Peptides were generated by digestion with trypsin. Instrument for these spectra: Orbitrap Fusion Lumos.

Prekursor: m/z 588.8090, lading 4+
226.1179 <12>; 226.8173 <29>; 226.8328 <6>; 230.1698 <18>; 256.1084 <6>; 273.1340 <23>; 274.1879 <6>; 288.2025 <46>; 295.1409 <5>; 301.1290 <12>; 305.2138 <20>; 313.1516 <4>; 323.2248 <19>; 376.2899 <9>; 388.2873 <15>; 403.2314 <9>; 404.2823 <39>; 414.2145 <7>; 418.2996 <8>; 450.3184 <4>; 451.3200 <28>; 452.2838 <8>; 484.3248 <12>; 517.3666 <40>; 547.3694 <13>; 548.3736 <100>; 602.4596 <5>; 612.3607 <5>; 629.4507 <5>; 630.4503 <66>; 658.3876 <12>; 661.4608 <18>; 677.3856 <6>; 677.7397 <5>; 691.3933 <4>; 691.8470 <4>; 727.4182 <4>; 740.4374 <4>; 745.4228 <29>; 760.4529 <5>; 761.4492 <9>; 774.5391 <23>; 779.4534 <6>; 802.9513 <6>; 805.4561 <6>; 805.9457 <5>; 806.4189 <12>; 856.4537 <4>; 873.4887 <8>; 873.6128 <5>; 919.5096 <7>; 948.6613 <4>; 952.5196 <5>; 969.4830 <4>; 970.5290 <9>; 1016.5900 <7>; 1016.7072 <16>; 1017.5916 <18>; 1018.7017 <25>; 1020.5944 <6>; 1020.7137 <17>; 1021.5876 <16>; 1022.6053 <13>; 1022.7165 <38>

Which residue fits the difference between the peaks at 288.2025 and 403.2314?
The spacing comes out at 115.0289. That corresponds to aspartate (D), residue mass 115.0269.

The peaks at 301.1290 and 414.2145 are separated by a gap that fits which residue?
The gap comes to 113.0855. The residue that fits is leucine or isoleucine (L/I), residue mass 113.0841.

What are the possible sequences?
NWIDK[TMTpro]EEYPQSAAIDLR - 99%

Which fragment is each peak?
273.1340: a(2); 288.2025: y(2); 301.1290: b(2); 305.2138: intact tag; 403.2314: y(3); 414.2145: b(3); 658.3876: y(6); 691.8470: b(8)++; 727.4182: y(7)-H2O; 745.4228: y(7); 856.4537: y(8)-NH3; 873.4887: y(8); 952.5196: y(9)-H2O; 970.5290: y(9)

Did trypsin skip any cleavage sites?
1 skipped, after K5.

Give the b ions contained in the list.
b2, b3 and b8.

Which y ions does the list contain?
y2, y3, y6, y7, y8 and y9.

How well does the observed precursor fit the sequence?
m/z calculated: 588.8093. Resulting error: -0.6 ppm.